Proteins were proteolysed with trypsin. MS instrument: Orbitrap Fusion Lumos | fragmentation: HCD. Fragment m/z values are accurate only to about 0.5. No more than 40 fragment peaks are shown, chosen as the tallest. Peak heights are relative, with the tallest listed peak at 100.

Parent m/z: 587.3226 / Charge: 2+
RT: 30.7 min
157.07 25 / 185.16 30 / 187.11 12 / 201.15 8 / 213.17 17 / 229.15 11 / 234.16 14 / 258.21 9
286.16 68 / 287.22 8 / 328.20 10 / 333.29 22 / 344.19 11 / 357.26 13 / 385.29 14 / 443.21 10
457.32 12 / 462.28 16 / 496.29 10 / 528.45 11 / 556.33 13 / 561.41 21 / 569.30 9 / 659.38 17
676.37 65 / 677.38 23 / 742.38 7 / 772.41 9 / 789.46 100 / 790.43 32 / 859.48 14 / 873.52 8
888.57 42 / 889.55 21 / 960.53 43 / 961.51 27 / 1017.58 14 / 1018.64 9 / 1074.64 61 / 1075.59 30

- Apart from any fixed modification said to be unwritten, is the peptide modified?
  No, none to report.

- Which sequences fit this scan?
  VGEVIDVEVSK - 99%

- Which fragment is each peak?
  789.46: y7
286.16: b3
676.37: y6
1074.64: y10
888.57: y8
790.43: y7 isotope
1075.59: y10 isotope
157.07: b2
677.38: y6 isotope
333.29: y3
889.55: y8 isotope
561.41: y5
659.38: y6-NH3
462.28: y4
385.29: b4
1017.58: y9
234.16: y2
357.26: a4
258.21: a3
1018.64: y9 isotope
772.41: y7-NH3